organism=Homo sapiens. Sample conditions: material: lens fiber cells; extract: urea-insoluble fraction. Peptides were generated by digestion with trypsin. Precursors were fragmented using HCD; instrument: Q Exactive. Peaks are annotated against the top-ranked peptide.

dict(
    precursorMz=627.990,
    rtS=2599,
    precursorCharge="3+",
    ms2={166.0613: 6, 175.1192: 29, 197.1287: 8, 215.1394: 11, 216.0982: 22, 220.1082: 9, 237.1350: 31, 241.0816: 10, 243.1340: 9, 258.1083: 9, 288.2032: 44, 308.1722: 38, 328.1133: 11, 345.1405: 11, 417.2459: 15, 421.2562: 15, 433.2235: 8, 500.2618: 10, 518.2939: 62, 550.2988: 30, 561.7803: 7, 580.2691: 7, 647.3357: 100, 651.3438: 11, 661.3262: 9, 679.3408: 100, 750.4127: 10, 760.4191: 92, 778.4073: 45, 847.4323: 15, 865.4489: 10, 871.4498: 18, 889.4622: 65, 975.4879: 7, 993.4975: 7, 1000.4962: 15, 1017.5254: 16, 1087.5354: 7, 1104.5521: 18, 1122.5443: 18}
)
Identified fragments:
y1	175.1192
y2	288.2032
y3	417.2459
y4	518.2939
y5	647.3357
y6	760.4191
y7	889.4622
y8	1017.5254
y9	1104.5521
b2	237.1350
b3	308.1722
b4	421.2562
b5	550.2988
b6	679.3408
b7	778.4073
b8	865.4489
b8++	433.2235
b9	993.4975
b10	1122.5443
b10++	561.7803
y7-H2O	871.4498
y8-NH3	1000.4962
y8-H2O++	500.2618
y9-NH3	1087.5354
b6-H2O	661.3262
b8-H2O	847.4323
b9-H2O	975.4879
a6	651.3438
a7	750.4127
int(LE-CO)	215.1394
int(SQ)	216.0982
int(LE)	243.1340
int(QE)	258.1083
int(SQE)	345.1405
Peptide candidates:
  VHALEQ(deam)VSQELETQ(deam)LR: very high, 99%
Theoretical neutral mass: 1880.9480 Da
Explained intensity: 95%
Cleavages seen: 14 of 15
From protein: Phakinin (BFSP2, Q13515)
Measured neutral mass: 1880.948 Da
Stretches of unproven order: V1-H2